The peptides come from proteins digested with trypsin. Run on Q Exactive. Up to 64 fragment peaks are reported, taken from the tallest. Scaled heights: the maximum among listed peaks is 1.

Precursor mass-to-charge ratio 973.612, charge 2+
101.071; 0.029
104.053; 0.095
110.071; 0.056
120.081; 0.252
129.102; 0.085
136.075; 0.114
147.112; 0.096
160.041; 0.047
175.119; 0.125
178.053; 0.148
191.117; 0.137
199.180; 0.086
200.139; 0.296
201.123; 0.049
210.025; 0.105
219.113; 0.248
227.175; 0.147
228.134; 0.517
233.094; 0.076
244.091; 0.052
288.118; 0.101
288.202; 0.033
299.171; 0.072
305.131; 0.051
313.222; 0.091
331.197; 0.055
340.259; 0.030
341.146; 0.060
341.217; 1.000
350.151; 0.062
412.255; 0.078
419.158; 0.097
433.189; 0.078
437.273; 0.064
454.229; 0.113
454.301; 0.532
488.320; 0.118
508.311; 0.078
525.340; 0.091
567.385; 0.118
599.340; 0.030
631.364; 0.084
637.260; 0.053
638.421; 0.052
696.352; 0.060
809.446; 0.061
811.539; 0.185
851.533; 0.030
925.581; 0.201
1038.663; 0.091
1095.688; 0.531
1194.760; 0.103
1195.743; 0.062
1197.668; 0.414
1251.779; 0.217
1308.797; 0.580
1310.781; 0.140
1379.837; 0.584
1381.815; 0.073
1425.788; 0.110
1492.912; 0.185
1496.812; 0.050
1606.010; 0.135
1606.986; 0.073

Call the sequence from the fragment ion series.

With a charge of 2+, the precursor at m/z 973.612 amounts to 1945.209 Da as a neutral molecule.

The y series goes from the C-terminus, and its starting value is water plus a proton (19.018):
y1 175.119: +156.101 = R
y2 288.202: +113.083 = L/I
y4 488.320: +200.118 = a gap that may be L/I + S, or T + V (this step gives no order)
y? 811.539: +323.219 = a stretch that the mass alone does not identify
y? 925.581: +114.042 = N
y? 1038.663: +113.082 = L/I
y? 1095.688: +57.025 = G
y? 1194.760: +99.072 = V
y? 1251.779: +57.019 = G
y? 1308.797: +57.018 = G
y? 1379.837: +71.040 = A
y? 1492.912: +113.075 = L/I
y? 1606.010: +113.098 = L/I
Subtracting the last y ion from MH+: 340.21 = a stretch that the mass alone does not identify

Starting from a proton (1.007), the b series reads from the N-terminus:
b2 228.134: +227.127 = a gap that may be A + R, or L/I + N, or Q + V (this step gives no order)
b3 341.217: +113.083 = L/I
b4 454.301: +113.084 = L/I
b5 567.385: +113.084 = L/I
b6 638.421: +71.036 = A
b? 851.533: +213.112 = a gap that may be G + R, or N + V (this step gives no order)

Putting the steps together: [gap 227.127]LLLAGGVGLN[gap 323.219][gap 200.118]LR. This is not a full sequence. Read L as L or I.

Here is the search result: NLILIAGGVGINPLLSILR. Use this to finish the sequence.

NL accounts for the 227.127 gap (calc. 227.127).
PLL accounts for the 323.219 gap (calc. 323.221).
SI accounts for the 200.118 gap (calc. 200.116).
Peptide mass: 1945.209 Da (calculated).

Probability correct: 99%
Peak annotations: 341.22 is b3, 1379.84 is y14, 1308.80 is y13, 454.30 is b4, 1095.69 is y10, 228.13 is b2, 200.14 is a2, 1251.78 is y12, 925.58 is y8, 811.54 is y7, 1492.91 is y15, 227.18 is int. LI, 1606.01 is y16, 175.12 is y1, 488.32 is y4, 567.39 is b5, 1194.76 is y11, 1038.66 is y9, 313.22 is a3, 199.18 is int. LI-CO, 299.17 is int. IAGG, 437.27 is b4-NH3, 638.42 is b6, 201.12 is int. LS, 288.20 is y2, 340.26 is int. LIL, 851.53 is b9
Probably co-isolated: AFMTADLPNELIELLEK, charge 2, m/z 974.01; its peaks: 147.11 is y1, 219.11 is b2, 350.15 is b3, 631.36 is y5, 637.26 is b6, 1197.67 is y10, 1425.79 is y12, 1496.81 is y13